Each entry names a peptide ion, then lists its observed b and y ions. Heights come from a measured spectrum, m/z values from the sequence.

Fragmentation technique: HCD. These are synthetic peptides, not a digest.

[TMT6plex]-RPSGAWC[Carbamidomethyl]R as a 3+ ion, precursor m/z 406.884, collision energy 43
175.119 999 y1
193.639 110 b1^2+
314.192 110 b4^2+
335.150 370 y2
349.711 230 b5^2+
386.271 50 b1
442.751 60 b6^2+
521.229 300 y3
592.266 140 y4
649.287 200 y5
698.415 100 b5
736.320 210 y6
833.372 190 y7

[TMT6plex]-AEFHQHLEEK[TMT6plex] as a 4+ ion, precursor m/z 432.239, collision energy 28
301.207 50 b1
327.170 110 b6^3+
357.692 110 b4^2+
364.864 80 b7^3+
374.226 30 y4^2+
376.276 569 y1
383.879 140 y7^3+
407.879 420 b8^3+
421.722 230 b5^2+
430.250 450 b2
432.901 100 y8^3+
442.756 100 y5^2+
450.893 170 b9^3+
490.251 999 b6^2+
505.318 789 y2
506.785 130 y6^2+
546.793 160 b7^2+
575.314 180 y7^2+
577.318 370 b3
611.314 80 b8^2+
634.361 410 y3
714.377 80 b4
747.445 120 y4
842.436 200 b5
884.504 40 y5

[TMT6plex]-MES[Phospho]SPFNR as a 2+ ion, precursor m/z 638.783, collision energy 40
175.119 999 y1
289.162 90 y2
361.211 480 b1
436.230 40 y3
490.253 380 b2
533.283 350 y4
620.315 260 y5

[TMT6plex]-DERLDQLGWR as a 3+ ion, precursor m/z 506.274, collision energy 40
175.119 679 y1
315.674 280 b3^2+
345.197 799 b1
361.198 80 y2
418.220 450 y3
429.730 999 b5^2+
474.240 130 b2
493.759 340 b6^2+
522.291 220 y8^2+
531.304 340 y4
550.301 150 b7^2+
578.812 380 b8^2+
586.812 789 y9^2+
659.362 500 y5
774.389 190 y6
887.473 170 y7

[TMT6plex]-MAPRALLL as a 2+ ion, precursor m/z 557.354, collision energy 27
132.102 50 y1
245.186 260 y2
343.204 320 b4^2+
361.211 240 b1
378.723 70 b5^2+
432.248 130 b2
435.265 190 b6^2+
491.807 999 b7^2+
529.301 150 b3
682.461 100 y6
753.498 170 y7

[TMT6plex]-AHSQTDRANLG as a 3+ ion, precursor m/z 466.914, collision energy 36
189.123 130 y2
219.637 699 b2^2+
263.153 160 b3^2+
301.207 969 b1
327.182 100 b4^2+
377.706 40 b5^2+
435.219 90 b6^2+
438.266 969 b2
513.270 230 b7^2+
525.298 260 b3
530.305 220 y5
548.788 120 b8^2+
605.810 989 b9^2+
645.331 290 y6
653.357 40 b4
746.379 999 y7
869.431 110 b6
874.438 220 y8
961.470 250 y9

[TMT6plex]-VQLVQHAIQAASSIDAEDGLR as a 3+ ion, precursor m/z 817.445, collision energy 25
175.119 60 y1
329.239 30 b1
345.224 160 y3
460.251 30 y4
467.787 380 b6^2+
503.306 999 b7^2+
559.848 589 b8^2+
570.381 40 b3
623.877 599 b9^2+
659.396 599 b10^2+
669.450 80 b4
694.914 380 b11^2+
738.430 180 b12^2+
775.358 180 y7
781.946 40 b13^2+
797.508 190 b5
827.413 40 y16^2+
838.488 30 b14^2+
888.442 120 y8
896.002 110 b15^2+
931.520 40 b16^2+
934.567 50 b6
975.474 150 y9
1005.604 40 b7
1053.555 80 b18^2+
1062.506 350 y10
1118.688 50 b8
1133.543 320 y11
1204.580 280 y12
1332.639 290 y13
1445.723 150 y14
1516.760 50 y15

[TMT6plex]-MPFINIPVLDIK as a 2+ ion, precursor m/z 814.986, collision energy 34
147.113 320 y1
260.197 559 y2
361.211 629 b1
375.224 210 y3
488.308 200 y4
605.332 260 b3
684.429 380 y6
718.416 230 b4
797.513 40 y7
832.459 999 b5
945.543 979 b6
1141.664 140 b8
1268.761 150 y11
1369.775 200 b10

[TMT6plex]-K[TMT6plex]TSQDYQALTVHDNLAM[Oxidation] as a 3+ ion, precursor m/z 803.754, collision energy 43
166.053 100 y1
237.090 60 y2
294.218 30 b1^2+
344.742 30 b2^2+
388.258 40 b3^2+
452.287 60 b4^2+
509.800 999 b5^2+
587.428 60 b1
591.332 290 b6^2+
655.361 789 b7^2+
688.476 10 b2
690.880 579 b8^2+
747.422 140 b9^2+
797.946 50 b10^2+
903.566 10 b4
1018.593 80 b5
1181.657 40 b6
1309.715 10 b7
1380.752 20 b8